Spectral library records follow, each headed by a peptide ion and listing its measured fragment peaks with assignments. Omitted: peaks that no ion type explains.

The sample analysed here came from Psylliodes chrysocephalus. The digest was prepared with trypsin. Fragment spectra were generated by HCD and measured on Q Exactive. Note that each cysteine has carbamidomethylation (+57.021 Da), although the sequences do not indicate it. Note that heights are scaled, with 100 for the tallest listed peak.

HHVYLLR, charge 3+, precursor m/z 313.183
564.351 <21> <y4>
537.256 <8> <b4>
401.287 <63> <y3>
384.260 <3> <y3-NH3>
374.193 <31> <b3>
356.183 <40> <b3-H2O>
288.203 <51> <y2>
282.679 <2> <y4^2+>
275.125 <69> <b2>
271.176 <6> <y2-NH3>
247.131 <5> <a2>
201.147 <2> <y3^2+>
175.119 <35> <y1>
138.066 <7> <b2^2+>
136.076 <100> <Y immonium>
110.072 <18> <H immonium>
86.097 <54> <L/I immonium>
72.081 <44> <V immonium>
Probability: 0.99

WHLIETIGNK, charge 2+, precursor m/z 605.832
1024.585 <4> <y9>
887.520 <56> <y8>
780.406 <4> <b6>
774.436 <32> <y7>
762.395 <3> <b6-H2O>
679.355 <2> <b5>
661.352 <13> <y6>
643.342 <2> <y6-H2O>
597.319 <49> <precursor-NH3^2+>
596.824 <4> <precursor-H2O^2+>
550.317 <3> <b4>
532.309 <9> <y5>
512.793 <55> <y9^2+>
437.229 <28> <b3>
431.262 <8> <y4>
324.145 <100> <b2>
318.177 <20> <y3>
301.152 <3> <y3-NH3>
296.150 <12> <a2>
261.156 <11> <y2>
251.150 <9> <internal HL>
244.129 <5> <y2-NH3>
243.135 <4> <internal IE>
223.155 <4> <internal HL-CO>
215.140 <5> <internal TI>
171.113 <2> <internal IG>
159.092 <19> <W immonium>
147.113 <15> <y1>
130.087 <5> <y1-NH3>
129.102 <68> <y1-H2O>
110.072 <8> <H immonium>
102.055 <2> <E immonium>
87.056 <4> <N immonium>
86.097 <21> <L/I immonium>
84.081 <12> <K-NH3 immonium>
Probability: 0.99